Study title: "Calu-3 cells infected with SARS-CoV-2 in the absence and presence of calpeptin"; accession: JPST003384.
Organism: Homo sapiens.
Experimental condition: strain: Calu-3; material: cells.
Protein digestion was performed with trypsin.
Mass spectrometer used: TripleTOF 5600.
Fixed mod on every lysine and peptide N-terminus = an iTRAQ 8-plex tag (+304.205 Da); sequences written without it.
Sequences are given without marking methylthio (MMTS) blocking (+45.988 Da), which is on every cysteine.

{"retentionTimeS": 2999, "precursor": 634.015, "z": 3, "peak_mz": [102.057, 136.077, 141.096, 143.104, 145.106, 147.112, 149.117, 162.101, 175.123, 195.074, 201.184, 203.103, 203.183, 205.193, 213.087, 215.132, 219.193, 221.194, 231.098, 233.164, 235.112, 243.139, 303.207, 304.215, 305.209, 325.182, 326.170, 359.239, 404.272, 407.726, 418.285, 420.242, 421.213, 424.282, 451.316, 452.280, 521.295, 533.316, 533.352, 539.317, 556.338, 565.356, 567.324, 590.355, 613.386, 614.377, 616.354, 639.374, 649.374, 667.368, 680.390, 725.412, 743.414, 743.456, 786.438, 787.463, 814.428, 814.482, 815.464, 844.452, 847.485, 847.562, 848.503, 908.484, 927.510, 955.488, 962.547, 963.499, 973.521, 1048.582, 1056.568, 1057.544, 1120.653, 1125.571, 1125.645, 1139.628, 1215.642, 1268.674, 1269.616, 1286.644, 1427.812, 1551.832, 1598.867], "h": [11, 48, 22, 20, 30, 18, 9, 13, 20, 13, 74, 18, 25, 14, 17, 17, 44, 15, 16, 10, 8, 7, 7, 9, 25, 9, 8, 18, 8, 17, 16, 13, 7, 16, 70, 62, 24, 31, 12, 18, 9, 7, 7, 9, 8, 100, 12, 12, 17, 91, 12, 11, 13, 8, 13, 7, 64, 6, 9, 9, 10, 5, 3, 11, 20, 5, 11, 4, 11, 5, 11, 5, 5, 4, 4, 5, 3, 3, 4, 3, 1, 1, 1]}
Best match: FSQFLETEYK - 0.99
Elemental formula: C75[13C]14H134N18[15N]2O25 | Explained intensity: 50% | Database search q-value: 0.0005 | Neutral mass: 1899.023 Da | Order not shown by the fragments: none
Fragment assignments: 136.077: Y immonium; 203.103: ET-CO internal; 213.087: ET-H2O internal; 231.098: ET internal; 305.209: whole tag; 424.282: a1; 451.316: y1; 452.280: b1; 521.295: b2-H2O; 539.317: b2; 614.377: y2; 639.374: a3; 649.374: b3-H2O; 667.368: b3; 725.412: y3-H2O; 743.414: y3; 786.438: a4; 814.428: b4; 844.452: y4; 927.510: b5; 955.488: y5-H2O; 973.521: y5; 1056.568: b6; 1215.642: y7-H2O; 1269.616: b8-NH3; 1286.644: b8